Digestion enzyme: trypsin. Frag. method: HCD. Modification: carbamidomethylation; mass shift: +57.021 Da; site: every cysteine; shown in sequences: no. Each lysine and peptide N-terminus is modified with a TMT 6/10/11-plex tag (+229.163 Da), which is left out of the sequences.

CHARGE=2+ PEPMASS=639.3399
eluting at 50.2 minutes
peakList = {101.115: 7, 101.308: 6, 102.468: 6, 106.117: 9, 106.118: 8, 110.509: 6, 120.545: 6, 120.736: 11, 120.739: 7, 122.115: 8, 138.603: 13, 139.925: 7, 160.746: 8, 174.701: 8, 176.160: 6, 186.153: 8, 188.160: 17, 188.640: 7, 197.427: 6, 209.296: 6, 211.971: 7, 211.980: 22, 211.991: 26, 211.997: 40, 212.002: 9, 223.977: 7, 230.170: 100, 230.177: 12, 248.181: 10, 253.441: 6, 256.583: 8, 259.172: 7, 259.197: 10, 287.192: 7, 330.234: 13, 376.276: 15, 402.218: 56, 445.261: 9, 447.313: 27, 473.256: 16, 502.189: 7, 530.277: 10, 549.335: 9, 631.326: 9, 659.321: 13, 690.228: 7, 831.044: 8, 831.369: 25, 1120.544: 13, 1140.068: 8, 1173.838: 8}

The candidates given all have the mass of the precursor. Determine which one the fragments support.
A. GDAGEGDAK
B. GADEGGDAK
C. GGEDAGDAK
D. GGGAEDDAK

Pick A, GDAGEGDAK.

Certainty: confident
Peak annotations:
- y1, 376.276
- y2, 447.313
- b1, 287.192
- b2, 402.218
- b3, 473.256
- b4, 530.277
- b5, 659.321
- b7, 831.369
- a1, 259.197
- a3, 445.261
- a5, 631.326
- whole tag, 230.170